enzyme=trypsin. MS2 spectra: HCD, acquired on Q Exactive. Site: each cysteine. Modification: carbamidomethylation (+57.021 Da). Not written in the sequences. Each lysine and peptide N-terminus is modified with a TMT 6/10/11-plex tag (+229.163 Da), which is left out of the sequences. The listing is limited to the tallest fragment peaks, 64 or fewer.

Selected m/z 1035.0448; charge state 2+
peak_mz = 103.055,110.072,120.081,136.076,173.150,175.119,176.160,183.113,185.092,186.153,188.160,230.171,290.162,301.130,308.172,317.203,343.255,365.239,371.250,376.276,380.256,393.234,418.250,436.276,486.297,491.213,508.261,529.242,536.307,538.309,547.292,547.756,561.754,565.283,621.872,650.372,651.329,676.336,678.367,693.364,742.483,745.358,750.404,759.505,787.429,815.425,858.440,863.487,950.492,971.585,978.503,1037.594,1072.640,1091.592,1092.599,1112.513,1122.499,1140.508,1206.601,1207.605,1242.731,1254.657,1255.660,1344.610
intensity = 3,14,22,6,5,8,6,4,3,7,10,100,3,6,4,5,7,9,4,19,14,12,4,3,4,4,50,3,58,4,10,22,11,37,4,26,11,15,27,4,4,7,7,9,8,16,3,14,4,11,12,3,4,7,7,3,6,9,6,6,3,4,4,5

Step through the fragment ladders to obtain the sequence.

For the precursor at m/z 1035.0448 in charge state 2+, the neutral mass is 2068.075 Da.

y ions in order from the C-terminus, measured from water plus a proton (19.018):
y1 376.276: +357.258 = K(+229.16)
y2 536.307: +160.031 = C(+57.02)
y3 651.329: +115.022 = D
y4 750.404: +99.075 = V
y5 863.487: +113.083 = L/I
y ion 1254.657: +391.170 = a gap that this step does not resolve
Subtract the last y ion from the whole peptide (MH+): 814.43 = a gap that this step does not resolve

b series (read from the N-terminus; start 1.007, a proton):
b1 393.234: +392.227 = Y with the terminal +229.16
b2 508.261: +115.027 = D
b3 565.283: +57.022 = G
b4 678.367: +113.084 = L/I
b5 815.425: +137.058 = H
b ion 1206.601: +391.176 = a gap that this step does not resolve

Sequence with mass gaps: YDGLH[391.176]LVDCK. Any L could be I.

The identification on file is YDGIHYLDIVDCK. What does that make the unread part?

391.176: YLD, 391.174 by calculation
Calculated mass 2068.071 Da; observed 2068.075 Da.

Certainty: 99%
Peak identities:
230.171  whole tag
536.307  y2
508.261  b2
565.283  b3
678.367  b4
650.372  a4
376.276  y1
815.425  b5
863.487  y5
110.072  imm(H)
393.234  b1
651.329  y3
365.239  a1
787.429  a5
750.404  y4
301.130  internal HY
136.076  imm(Y)
1207.605  b8 13C
1206.601  b8
1255.660  y8 13C
1254.657  y8
308.172  internal GIH
529.242  internal HYLD